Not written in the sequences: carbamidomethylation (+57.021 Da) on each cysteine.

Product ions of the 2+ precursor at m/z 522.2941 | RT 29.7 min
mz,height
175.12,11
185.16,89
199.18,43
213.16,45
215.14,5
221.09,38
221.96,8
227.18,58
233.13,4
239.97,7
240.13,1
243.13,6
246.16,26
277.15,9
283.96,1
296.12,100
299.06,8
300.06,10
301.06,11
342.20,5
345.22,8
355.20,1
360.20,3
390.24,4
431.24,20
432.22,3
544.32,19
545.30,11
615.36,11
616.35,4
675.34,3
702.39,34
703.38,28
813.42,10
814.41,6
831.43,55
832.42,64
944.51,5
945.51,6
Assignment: VIESAIANAR - 0.50; or VLESAIANAR - 0.50
Measured neutral mass: 1042.574 Da
Fragment annotation, assuming the first: y1 175.12, y2 246.16, y3 360.20, y4 431.24, y5 544.32, y6 615.36, y7 702.39, y8 831.43, y9 944.51, b2 213.16, b3 342.20, y8-18 813.42, y8-17 814.41, a2 185.16, int(IE-28) 215.14, int(IE) 243.13

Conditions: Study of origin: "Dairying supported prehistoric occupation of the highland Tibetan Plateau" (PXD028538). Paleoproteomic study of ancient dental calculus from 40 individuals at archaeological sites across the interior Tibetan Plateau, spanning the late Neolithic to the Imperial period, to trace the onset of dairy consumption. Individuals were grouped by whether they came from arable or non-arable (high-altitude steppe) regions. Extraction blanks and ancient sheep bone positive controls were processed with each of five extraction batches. Recorded for this sample: extract: SP3 protein extraction, tryptic peptides. Digestion was done with trypsin. The measurements were made on Q Exactive.